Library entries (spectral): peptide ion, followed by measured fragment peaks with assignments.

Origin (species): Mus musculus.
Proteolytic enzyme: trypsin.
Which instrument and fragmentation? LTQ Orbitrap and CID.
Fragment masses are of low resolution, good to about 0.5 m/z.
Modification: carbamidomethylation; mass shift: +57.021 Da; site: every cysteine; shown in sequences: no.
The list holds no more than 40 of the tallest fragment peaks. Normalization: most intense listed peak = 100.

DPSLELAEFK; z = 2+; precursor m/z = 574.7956
(282.1, 19) "b3-H2O"
(294.3, 18) "y2"
(300.3, 11) "b3"
(395.3, 26) "b4-H2O"
(405.3, 9) "y3-H2O"
(413.3, 11) "b4"
(423.3, 18) "y3"
(459.7, 14)
(469.0, 9) "y8++"
(494.3, 36) "y4"
(517.6, 17)
(542.2, 25) "b5"
(543.9, 9)
(546.2, 11)
(556.4, 24)
(557.3, 11)
(558.2, 10)
(559.7, 9)
(562.4, 11)
(563.6, 11)
(565.1, 28)
(566.0, 78) "precursor-H2O++"
(590.2, 11)
(607.4, 29) "y5"
(608.4, 9) "y5 13C"
(611.9, 15)
(628.2, 9)
(655.5, 27) "b6"
(690.4, 19)
(697.0, 12)
(717.1, 29)
(726.4, 26) "b7"
(727.2, 9) "b7 13C"
(727.9, 10)
(736.5, 100) "y6"
(737.6, 26) "y6 13C"
(849.6, 15) "y7"
(855.5, 31) "b8"
(918.6, 11) "y8-H2O"
(936.7, 27) "y8"
Conf.: 99%